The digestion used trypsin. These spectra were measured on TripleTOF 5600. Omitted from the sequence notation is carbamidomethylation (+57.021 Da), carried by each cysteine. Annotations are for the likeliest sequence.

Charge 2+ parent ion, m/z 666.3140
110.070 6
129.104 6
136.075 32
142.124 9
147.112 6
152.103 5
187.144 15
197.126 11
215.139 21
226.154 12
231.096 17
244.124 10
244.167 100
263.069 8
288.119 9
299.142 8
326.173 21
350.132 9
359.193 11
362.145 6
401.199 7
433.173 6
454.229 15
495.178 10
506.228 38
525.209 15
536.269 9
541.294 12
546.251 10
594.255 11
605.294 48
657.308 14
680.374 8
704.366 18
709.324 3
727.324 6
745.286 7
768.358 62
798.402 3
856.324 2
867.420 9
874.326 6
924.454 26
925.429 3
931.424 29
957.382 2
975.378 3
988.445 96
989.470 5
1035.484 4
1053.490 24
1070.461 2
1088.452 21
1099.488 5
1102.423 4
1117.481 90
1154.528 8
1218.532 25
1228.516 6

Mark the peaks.
147.112 y1 +K; 244.167 y2 +P; 359.193 y3 +D; 506.228 y4 +M[Oxidation]; 605.294 y5 +V; 768.358 y6 +Y; 931.424 y7 +Y; 988.445 y8 +G; 1117.481 y9 +E; 1218.532 y10 +T; 215.139 b2 +LT; 401.199 b4 +EG; 727.324 b6 +YY; 1088.452 b9 +VM[Oxidation]D; 129.104 y1-H2O; 226.154 y2-H2O; 541.294 y5-CH4SO; 867.420 y7-CH4SO; 1053.490 y9-CH4SO; 1099.488 y9-H2O; 1154.528 y10-CH4SO; 197.126 b2-H2O; 326.173 b3-H2O; 546.251 b5-H2O; 709.324 b6-H2O; 1070.461 b9-H2O; 187.144 a2; 657.308 prec-H2O++; 231.096 internal-TE; 263.069 internal-M[Oxidation]D; 288.119 internal-TEG; 350.132 internal-EGY; 136.075 immonium Y

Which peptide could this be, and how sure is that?
1. LTEGYYVM[Oxidation]DPK (confident)

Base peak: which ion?
At m/z 244.167: y2, corresponding to the last 2 residues (PK), charge 1+.